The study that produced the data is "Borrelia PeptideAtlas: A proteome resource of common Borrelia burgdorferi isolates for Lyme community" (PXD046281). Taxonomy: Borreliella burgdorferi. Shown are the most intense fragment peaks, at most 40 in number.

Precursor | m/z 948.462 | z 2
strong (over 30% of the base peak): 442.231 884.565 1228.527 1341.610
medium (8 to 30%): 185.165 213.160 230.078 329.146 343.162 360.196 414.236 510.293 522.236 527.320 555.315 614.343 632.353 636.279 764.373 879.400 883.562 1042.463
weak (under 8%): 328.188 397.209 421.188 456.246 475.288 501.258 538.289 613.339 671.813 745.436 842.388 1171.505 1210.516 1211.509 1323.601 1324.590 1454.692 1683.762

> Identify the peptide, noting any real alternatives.
IVDNIIGEYDKNTGGC[Carbamidomethyl]K (very high)

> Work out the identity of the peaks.
1228.527 (y11), 1341.610 (y12), 442.231 (b4), 555.315 (b5), 185.165 (a2), 1042.463 (y9), 213.160 (b2), 764.373 (y7), 343.162 (internal-DNI), 636.279 (y6), 230.078 (internal-DN), 527.320 (a5), 329.146 (internal-VDN), 414.236 (a4), 522.236 (y5), 879.400 (y8), 328.188 (b3), 1171.505 (y10), 1211.509 (y11-NH3), 456.246 (internal-DNII), 421.188 (y4), 1683.762 (y15), 1210.516 (y11-H2O), 1454.692 (y13), 538.289 (b5-NH3), 1324.590 (y12-NH3), 842.388 (y15^2), 1323.601 (y12-H2O)

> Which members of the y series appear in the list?
y4, y5, y6, y7, y8, y9, y10, y11, y12, y13 and y15.

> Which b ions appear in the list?
b2, b3, b4 and b5.